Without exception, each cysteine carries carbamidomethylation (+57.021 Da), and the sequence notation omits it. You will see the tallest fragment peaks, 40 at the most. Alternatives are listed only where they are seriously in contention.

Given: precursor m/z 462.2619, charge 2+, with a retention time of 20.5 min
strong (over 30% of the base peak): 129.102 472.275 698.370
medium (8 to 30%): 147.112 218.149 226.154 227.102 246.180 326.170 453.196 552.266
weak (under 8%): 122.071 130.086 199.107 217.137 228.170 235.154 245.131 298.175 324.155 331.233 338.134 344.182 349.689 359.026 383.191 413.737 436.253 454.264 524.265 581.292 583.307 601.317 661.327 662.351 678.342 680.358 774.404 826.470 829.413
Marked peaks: 129.102 -> y1-H2O; 130.086 -> y1-NH3; 147.112 -> y1; 199.107 -> internal-PE-CO; 226.154 -> b2; 227.102 -> internal-PE; 228.170 -> y2-H2O; 246.180 -> y2; 324.155 -> internal-PEP; 326.170 -> internal-PEV; 349.689 -> y6++; 413.737 -> y7++; 453.196 -> internal-PEPE; 454.264 -> y4-H2O; 472.275 -> y4; 552.266 -> internal-PEPEV; 583.307 -> y5-H2O; 601.317 -> y5; 678.342 -> b6; 680.358 -> y6-H2O; 698.370 -> y6; 826.470 -> y7
Ranked matches:
1) PKPEPEVK	99%
Chemical formula: C42H70N10O13 | Calculated mass: 922.5124 Da | Share of listed intensity explained: 89% | Protein: Titin (Ttn, A2ASS6) | Taxon: Mus musculus

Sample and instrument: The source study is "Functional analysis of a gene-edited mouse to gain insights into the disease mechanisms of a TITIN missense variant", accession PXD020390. This one is from Mus musculus. Heart proteins fractionated into myofilament and cytoplasmic fractions; digestion on S-Trap 96-well plates following the manufacturer's protocol; LC-MS/MS on a Q Exactive. Recorded for this sample: material: heart. Digested with trypsin. MS used: Q Exactive.